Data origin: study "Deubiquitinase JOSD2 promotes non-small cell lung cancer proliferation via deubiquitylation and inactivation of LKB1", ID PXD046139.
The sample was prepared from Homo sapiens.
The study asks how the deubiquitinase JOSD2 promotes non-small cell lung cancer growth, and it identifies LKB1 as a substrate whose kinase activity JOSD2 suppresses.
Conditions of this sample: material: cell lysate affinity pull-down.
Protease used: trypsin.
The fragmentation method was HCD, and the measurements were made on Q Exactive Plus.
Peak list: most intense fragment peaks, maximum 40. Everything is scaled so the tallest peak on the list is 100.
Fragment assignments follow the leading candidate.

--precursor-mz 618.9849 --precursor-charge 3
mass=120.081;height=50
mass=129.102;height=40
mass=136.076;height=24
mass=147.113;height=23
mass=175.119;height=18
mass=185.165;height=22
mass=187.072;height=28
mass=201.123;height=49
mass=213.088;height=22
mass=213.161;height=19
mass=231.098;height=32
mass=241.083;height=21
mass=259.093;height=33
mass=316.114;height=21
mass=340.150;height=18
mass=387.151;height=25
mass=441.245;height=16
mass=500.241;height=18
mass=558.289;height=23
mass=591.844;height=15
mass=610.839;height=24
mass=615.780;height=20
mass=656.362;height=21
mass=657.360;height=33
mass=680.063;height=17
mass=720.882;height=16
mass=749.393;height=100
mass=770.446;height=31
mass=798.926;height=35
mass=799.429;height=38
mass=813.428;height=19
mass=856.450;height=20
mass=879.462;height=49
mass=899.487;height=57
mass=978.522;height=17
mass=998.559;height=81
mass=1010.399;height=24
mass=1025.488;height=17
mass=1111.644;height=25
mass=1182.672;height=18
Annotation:
147.113 y1
558.289 y5
657.360 y6
770.446 y7
899.487 y8
998.559 y9
1111.644 y10
1182.672 y11
591.844 y11++
656.362 y12++
720.882 y13++
749.393 y14++
798.926 y15++
259.093 b2
129.102 y1-H2O
441.245 y8-H2O++
241.083 b2-H2O
340.150 b3-H2O
231.098 a2
185.165 internal IV-CO
187.072 internal GE
213.161 internal IV
316.114 internal GEE
387.151 internal GEEA
799.429 y15++ 13C
What it could be: {"EEVGEEAIVELVEN[Ammonia-loss]GKK": "leaning"}